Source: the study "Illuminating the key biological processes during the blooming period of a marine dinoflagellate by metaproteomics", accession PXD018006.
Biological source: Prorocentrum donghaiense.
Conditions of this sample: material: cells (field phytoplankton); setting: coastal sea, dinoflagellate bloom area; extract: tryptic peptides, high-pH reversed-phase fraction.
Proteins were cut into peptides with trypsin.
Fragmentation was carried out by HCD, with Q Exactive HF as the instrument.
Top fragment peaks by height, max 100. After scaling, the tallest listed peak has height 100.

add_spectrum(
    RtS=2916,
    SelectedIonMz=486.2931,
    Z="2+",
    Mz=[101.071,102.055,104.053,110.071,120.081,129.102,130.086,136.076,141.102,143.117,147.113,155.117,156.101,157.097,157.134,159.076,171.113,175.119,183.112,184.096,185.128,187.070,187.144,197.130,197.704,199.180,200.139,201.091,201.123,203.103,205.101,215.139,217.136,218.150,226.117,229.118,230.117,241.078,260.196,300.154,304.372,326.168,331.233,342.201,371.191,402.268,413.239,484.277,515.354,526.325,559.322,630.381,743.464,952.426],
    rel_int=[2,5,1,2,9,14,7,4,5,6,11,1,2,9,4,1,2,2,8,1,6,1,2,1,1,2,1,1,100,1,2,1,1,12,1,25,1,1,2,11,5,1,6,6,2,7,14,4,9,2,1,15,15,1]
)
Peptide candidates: {"DLLDLALAK": "near certain, 99%"}
Molecular formula: C44H78N10O14
Precursor error: +1.8 ppm
Neutral mass: 970.572 Da
Ions assigned: [(129.102, "y1-H2O"), (130.086, "y1-NH3"), (147.113, "y1"), (157.134, "internal LA-CO"), (185.128, "internal LA"), (200.139, "y2-H2O"), (201.123, "a2"), (218.150, "y2"), (229.118, "b2"), (300.154, "internal DLA"), (331.233, "y3"), (342.201, "b3"), (402.268, "y4"), (413.239, "internal LDLA"), (515.354, "y5"), (630.381, "y6"), (743.464, "y7")]